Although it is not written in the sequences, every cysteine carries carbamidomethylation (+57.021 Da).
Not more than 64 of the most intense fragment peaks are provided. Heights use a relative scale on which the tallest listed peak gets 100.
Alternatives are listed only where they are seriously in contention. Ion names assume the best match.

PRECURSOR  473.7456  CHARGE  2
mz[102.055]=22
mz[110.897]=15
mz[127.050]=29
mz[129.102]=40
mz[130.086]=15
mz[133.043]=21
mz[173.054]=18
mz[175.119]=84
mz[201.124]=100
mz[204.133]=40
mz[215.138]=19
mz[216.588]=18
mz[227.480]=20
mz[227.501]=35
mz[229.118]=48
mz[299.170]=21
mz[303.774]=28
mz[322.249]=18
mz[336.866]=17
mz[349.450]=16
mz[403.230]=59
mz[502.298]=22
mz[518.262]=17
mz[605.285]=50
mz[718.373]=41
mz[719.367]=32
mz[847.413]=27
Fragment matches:
102.055: imm E
175.119: y1
201.124: a2
229.118: b2
403.230: y3
518.262: y4
605.285: y5
718.373: y6
847.413: y7
Call: VEISDVER
ID confidence: firm
Other candidates: n/a
Modifications: none | Theoretical neutral mass: 945.4767 Da | Intensity explained: 51% | Observed mass: 945.477 Da | Residues the ladder does not order: V6-E7

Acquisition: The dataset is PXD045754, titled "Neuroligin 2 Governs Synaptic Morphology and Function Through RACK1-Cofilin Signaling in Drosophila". Organism(s): Drosophila melanogaster. Conditions of this sample: extract: affinity pull-down. Peptides were produced with trypsin as the protease. Recorded with HCD fragmentation (instrument: Q Exactive).